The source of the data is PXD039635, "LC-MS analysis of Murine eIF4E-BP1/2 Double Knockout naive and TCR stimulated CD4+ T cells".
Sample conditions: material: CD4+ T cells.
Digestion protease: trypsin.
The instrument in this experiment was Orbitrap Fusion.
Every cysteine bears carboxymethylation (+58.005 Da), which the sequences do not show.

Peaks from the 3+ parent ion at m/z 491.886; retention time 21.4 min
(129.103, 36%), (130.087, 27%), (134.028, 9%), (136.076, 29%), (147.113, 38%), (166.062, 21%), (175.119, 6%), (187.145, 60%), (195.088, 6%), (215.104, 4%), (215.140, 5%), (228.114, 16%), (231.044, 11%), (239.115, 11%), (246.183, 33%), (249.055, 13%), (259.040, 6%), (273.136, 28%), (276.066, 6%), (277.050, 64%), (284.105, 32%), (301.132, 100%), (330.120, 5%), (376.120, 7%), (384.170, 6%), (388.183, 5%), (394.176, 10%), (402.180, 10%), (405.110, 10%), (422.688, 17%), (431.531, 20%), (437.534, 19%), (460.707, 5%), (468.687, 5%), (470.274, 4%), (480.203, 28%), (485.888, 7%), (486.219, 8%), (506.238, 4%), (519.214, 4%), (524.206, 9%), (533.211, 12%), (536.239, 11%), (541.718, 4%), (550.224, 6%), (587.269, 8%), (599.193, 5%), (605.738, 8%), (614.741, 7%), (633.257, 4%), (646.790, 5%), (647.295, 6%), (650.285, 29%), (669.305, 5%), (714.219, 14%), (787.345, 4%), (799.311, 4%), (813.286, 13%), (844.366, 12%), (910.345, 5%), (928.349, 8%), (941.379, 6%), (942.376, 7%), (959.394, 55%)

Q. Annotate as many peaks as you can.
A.
ion	m/z
y1	147.113
y2	246.183
y4	536.239
y5	650.285
y6	787.345
y6 2+	394.176
y7	844.366
y7 2+	422.688
y8	959.394
y8 2+	480.203
y10 2+	587.269
y11 3+	437.534
b2	301.132
b3	402.180
b9 2+	550.224
b10 2+	614.741
y1-H2O	129.103
y1-NH3	130.087
y4-NH3	519.214
y5-NH3	633.257
y8-H2O	941.379
y8-NH3	942.376
y11-H2O 2+	646.790
b3-H2O	384.170
b6-H2O	669.305
b8-H2O 2+	460.707
b10-H2O 2+	605.738
a2	273.136
parent-H2O 3+	485.888
int. TI-CO	187.145
int. GH	195.088
int. TI	215.140
int. HT	239.115
int. NC	276.066
int. NCE	405.110
imm. Y	136.076
parent-H2O 3+ isotope	486.219
y11-H2O 2+ isotope	647.295

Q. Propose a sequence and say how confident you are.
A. YHTIN[Deamidated]GHNCEVK (confident)